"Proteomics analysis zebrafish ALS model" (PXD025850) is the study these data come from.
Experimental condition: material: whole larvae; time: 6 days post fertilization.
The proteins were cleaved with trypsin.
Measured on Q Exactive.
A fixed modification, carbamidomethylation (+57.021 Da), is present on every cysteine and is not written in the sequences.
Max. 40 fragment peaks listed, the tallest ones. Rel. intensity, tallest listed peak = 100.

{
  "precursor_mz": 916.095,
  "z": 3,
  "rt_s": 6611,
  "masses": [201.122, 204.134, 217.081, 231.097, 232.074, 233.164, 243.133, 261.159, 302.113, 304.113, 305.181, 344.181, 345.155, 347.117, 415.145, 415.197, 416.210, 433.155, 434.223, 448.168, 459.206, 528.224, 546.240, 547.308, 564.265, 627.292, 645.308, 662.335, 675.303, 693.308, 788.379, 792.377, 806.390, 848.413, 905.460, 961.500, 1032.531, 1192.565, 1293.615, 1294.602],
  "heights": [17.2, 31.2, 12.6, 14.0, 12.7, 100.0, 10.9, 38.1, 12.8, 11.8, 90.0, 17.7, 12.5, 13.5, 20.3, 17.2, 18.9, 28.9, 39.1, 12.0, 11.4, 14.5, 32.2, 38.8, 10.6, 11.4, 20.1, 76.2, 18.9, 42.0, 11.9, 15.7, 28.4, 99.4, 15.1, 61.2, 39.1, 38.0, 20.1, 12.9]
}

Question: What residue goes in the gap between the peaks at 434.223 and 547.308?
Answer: Peak-to-peak difference 113.085; matches leucine or isoleucine (L/I), residue mass 113.084.

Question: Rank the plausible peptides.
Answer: FISDTEIVTSSGDTTCALWDLETGK
ID confidence: 99%

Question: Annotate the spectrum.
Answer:
233.164  a2
848.413  y7
305.181  y3
662.335  y6
961.500  y8
693.308  b6
1032.531  y9
434.223  y4
547.308  y5
261.159  b2
1192.565  y10
204.134  y2
433.155  internal SDTE
806.390  b7
1293.615  y11
645.308  y6-NH3
416.210  y4-H2O
675.303  b6-H2O
344.181  internal TEI
201.122  internal IS
415.197  internal LWD
905.460  b8
231.097  internal TE
347.117  internal SSGD
302.113  internal WD
232.074  internal CA
217.081  internal DT
788.379  b7-H2O
304.113  internal SDT
459.206  internal DTEI
243.133  internal EI
564.265  b5

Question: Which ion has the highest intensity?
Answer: For m/z 233.164, the assignment is a2: the first 2 residues (FI), charge 1+, minus CO.

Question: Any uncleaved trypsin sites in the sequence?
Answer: No.

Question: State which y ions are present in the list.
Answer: y2, y3, y4, y5, y6, y7, y8, y9, y10 and y11.

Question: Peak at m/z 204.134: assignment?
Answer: m/z 204.134 is y2: the last 2 residues (GK), charge 1+.